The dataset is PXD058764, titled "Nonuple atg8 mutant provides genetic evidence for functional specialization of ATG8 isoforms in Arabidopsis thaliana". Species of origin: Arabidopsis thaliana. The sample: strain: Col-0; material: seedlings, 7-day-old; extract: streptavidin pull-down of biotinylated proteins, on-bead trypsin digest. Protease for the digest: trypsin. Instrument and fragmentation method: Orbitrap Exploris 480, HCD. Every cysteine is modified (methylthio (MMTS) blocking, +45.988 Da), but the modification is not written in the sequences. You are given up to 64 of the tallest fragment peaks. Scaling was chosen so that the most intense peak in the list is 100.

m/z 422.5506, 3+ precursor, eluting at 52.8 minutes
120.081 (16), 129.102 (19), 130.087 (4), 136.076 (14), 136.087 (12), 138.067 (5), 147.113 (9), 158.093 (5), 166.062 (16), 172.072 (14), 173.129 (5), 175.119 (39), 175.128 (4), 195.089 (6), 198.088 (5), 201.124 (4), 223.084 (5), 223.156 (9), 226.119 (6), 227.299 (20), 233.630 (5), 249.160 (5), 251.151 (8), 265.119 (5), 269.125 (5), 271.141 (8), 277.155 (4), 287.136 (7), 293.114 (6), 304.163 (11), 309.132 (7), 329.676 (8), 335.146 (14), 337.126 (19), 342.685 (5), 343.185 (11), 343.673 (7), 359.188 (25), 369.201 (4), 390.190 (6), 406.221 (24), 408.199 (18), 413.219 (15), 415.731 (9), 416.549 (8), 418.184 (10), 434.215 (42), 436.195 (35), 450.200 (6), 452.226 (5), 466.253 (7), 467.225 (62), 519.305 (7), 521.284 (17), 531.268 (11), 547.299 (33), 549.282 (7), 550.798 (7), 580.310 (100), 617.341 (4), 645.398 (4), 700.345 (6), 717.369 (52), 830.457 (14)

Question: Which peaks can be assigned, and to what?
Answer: y1 (175.119); y2 (304.163); y3 (467.225); y4 (580.310); y5 (717.369); y5++ (359.188); y6 (830.457); y6++ (415.731); y9++ (550.798); b1 (166.062); b2 (223.084); b3 (337.126); b4 (436.195); b5 (549.282); b6++ (343.673); y1-NH3 (158.093); y2-NH3 (287.136); y3-NH3 (450.200); y5-NH3 (700.345); b4-H2O (418.184); b5-H2O (531.268); a1 (138.067); a2 (195.089); a3 (309.132); a4 (408.199); a5 (521.284); p-H2O+++ (416.549); internal GN (172.072); internal LH-CO (223.156); internal LY-CO (249.160); internal LH (251.151); internal YE-CO (265.119); internal GNV (271.141); internal LY (277.155); internal YE (293.114); immonium Y (136.076)

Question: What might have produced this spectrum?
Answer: (fo)-HGNVLHLYER (probable, 85%); else anything else (unlikely, 15%)

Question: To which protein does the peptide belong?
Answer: Methylcrotonoyl-CoA carboxylase subunit alpha, mitochondrial (MCCA, Q42523), residues 254 to 263 (other genes whose proteins hold it: 2).